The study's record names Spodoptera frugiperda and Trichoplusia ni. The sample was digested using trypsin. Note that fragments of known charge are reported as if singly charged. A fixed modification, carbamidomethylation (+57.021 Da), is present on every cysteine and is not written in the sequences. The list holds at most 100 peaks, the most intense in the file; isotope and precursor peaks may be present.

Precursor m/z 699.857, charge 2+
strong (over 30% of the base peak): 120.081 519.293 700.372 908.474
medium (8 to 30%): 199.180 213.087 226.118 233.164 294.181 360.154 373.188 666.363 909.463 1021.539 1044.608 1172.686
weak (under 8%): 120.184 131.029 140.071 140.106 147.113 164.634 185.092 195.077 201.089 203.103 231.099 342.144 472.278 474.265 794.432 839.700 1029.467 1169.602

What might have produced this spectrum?
ETFLNQFPQFK
Chance of being right: 0.99

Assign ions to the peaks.
  120.081 immonium F
  147.113 y1+
  203.103 a2+
  213.087 b2-H2O+
  226.118 int. PQ
  231.099 b2+
  294.181 y2+
  360.154 b3-H2O+
  373.188 int. QFP
  519.293 y4+
  666.363 y5+
  794.432 y6+
  908.474 y7+
  1021.539 y8+

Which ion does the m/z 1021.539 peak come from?
m/z 1021.539 is due to y8+, that is, the last 8 residues (LNQFPQFK), charge 1+.

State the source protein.
LOW QUALITY PROTEIN: juvenile hormone epoxide hydrolase-like (LOC113501465, A0A7E5WCH2, Trichoplusia ni), residues 365 to 375 (other genes whose proteins hold it: 3).